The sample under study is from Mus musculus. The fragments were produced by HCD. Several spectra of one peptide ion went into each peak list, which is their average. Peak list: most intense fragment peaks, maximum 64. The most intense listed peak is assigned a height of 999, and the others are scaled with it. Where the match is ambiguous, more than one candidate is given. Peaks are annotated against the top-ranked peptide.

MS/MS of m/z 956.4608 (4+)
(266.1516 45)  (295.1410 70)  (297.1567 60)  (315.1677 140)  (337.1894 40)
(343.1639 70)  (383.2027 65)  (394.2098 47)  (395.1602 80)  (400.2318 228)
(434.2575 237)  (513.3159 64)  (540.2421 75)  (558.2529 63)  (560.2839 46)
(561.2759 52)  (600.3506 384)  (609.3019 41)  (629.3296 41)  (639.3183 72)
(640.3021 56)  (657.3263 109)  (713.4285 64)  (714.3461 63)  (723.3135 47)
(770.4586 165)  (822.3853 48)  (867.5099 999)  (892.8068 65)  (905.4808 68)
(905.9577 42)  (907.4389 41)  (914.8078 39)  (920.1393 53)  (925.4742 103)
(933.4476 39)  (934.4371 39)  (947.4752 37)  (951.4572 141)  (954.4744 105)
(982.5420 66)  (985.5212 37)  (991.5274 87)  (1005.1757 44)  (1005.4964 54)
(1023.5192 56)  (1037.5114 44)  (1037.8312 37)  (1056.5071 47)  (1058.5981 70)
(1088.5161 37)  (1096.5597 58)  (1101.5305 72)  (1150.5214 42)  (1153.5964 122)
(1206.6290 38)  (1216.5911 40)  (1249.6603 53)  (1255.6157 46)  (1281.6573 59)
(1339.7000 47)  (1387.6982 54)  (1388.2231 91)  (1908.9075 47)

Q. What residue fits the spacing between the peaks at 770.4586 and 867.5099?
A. The gap equals 97.0513 and corresponds to proline (P), which has a residue mass of 97.0528.

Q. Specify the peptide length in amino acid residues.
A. Length: 37 residues.

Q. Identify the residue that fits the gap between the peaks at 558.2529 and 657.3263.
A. Here the gap is 99.0734, a match for valine (V) with its residue mass of 99.0684.

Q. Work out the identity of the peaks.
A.
mz,ion
867.5099,y8
600.3506,y5
434.2575,y8++
400.2318,y3
770.4586,y7
951.4572,b11-H3PO4
315.1677,a4
1153.5964,y11
657.3263,b7
925.4742,y26+++
540.2421,b6-H2O
639.3183,b7-H2O
343.1639,b4
1058.5981,y20++
982.5420,y9
383.2027,y3-NH3
513.3159,y4
713.4285,y6
558.2529,b6
714.3461,b8
1281.6573,y12
1096.5597,y10
640.3021,b7-NH3
1387.6982,y26++
266.1516,int PPA
629.3296,a7
1216.5911,b14-H3PO4
1206.6290,y22++

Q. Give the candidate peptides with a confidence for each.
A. GEGVSQVGPGT(+79.97)PPAPES(+79.97)PRKPISGVQGNDPGISLPQR
Est. probability: 0.90
Alternative assignments: GEGVSQVGPGT(+79.97)PPAPESPRKPIS(+79.97)GVQGNDPGISLPQR 0.05
The peaks do not settle the modification site.

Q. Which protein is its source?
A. 182 kDa tankyrase-1-binding protein (Tnks1bp1, P58871), residues 523 to 559.

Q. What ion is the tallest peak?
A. The m/z 867.5099 peak is y8, meaning the last 8 residues (PGISLPQR), charge 1+.